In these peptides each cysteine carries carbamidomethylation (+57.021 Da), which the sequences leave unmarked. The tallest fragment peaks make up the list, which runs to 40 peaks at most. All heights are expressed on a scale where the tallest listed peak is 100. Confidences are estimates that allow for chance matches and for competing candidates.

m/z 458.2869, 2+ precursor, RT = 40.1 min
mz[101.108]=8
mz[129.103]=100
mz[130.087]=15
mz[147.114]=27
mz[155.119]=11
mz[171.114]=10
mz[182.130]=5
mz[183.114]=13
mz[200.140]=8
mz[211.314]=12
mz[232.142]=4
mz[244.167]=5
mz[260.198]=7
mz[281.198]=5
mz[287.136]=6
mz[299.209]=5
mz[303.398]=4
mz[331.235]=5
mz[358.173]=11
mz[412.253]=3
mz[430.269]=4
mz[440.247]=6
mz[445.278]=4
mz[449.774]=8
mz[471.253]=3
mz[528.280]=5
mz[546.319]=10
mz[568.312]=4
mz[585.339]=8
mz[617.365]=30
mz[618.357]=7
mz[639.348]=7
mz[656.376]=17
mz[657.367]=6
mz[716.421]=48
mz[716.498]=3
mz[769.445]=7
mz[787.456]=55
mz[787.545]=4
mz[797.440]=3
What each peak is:
| m/z | ion |
|---|---|
| 147.114 | y1 +K |
| 260.198 | y2 +I |
| 331.235 | y3 +A |
| 445.278 | y4 +N |
| 617.365 | y6 +AT |
| 200.140 | b2 +KA |
| 299.209 | b3 +V |
| 585.339 | b6 +ATN |
| 656.376 | b7 +A |
| 129.103 | y1-H2O |
| 130.087 | y1-NH3 |
| 182.130 | b2-H2O |
| 183.114 | b2-NH3 |
| 281.198 | b3-H2O |
| 568.312 | b6-NH3 |
| 639.348 | b7-NH3 |
| 101.108 | a1 |
| 449.774 | precursor-NH3++ |
| 171.114 | internal-AV |
| 287.136 | internal-ATN |
| 358.173 | internal-ATNA |
Call: KAVATNAIK
Probability: 99%
Other candidates: none found
Modified residues: none; Calculated mass: 914.5549 Da; Precursor error: +4.7 ppm; Cleavages seen: 6 of 8; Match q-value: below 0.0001; Taxon: Drosophila melanogaster; Observed mass: 914.559 Da

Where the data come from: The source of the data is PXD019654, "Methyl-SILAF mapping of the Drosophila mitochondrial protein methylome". The sample was prepared from Drosophila melanogaster. The proteins had been digested by trypsin. The data were collected using HCD fragmentation.